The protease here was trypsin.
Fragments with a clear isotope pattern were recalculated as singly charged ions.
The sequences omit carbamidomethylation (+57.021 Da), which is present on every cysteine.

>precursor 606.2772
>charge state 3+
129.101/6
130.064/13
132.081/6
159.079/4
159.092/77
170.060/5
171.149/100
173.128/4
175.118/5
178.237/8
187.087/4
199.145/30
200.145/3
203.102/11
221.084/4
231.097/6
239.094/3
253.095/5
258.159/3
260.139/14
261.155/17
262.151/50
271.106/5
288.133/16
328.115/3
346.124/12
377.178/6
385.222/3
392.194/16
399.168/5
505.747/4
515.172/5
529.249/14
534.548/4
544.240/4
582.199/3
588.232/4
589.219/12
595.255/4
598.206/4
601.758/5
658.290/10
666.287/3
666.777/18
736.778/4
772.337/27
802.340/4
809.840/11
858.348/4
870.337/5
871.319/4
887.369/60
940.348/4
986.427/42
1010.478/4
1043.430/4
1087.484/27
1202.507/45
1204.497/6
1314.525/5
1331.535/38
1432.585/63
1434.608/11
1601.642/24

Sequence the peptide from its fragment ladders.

Converting the precursor at m/z 606.2772 (3+) to neutral mass gives 1815.810 Da.

The y ions, taken from the C-terminus, build up from water plus a proton (19.018):
y2 261.155: +242.137 = maybe E + L/I, or K + N; order not shown
y3 392.194: +131.039 = M
y4 529.249: +137.055 = H
y5 658.290: +129.041 = E
y6 772.337: +114.047 = N
y7 887.369: +115.032 = D
y8 986.427: +99.058 = V
y9 1087.484: +101.057 = T
y10 1202.507: +115.023 = D
y11 1331.535: +129.028 = E
y12 1432.585: +101.050 = T
From: last y ion; to: whole peptide (MH+); difference: 384.23 = an unread stretch

In the b series, reading runs from the N-terminus and begins at a proton (1.007):
b2 199.145: +198.138 = a mass that would fit V + V
b3 385.222: +186.077 = W

The steps fix [gap 198.138]WTEDTVDNEHM[gap 242.137], where a mass stands for residues that they leave open.

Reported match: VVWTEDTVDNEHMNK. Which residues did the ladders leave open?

198.138: VV, 198.137 by calculation
242.137: NK, 242.138 by calculation
Its calculated mass is 1815.810 Da, and the precursor gives 1815.810.

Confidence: almost certain
Fragment annotation: 171.149 = a2, 159.092 = W immonium, 1432.585 = y12, 887.369 = y7, 1202.507 = y10, 986.427 = y8, 1331.535 = y11, 199.145 = b2, 772.337 = y6, 1087.484 = y9, 1601.642 = y13-NH3, 261.155 = y2, 392.194 = y3, 288.133 = internal WT, 260.139 = internal WT-CO, 529.249 = y4, 346.124 = internal TED, 203.102 = internal TE-CO, 809.840 = y13²⁺, 658.290 = y5, 231.097 = internal TE, 129.101 = y1-H2O, 1314.525 = y11-NH3, 870.337 = y7-NH3, 601.758 = y10²⁺, 544.240 = y9²⁺, 328.115 = internal TED-H2O, 666.287 = y11²⁺, 385.222 = b3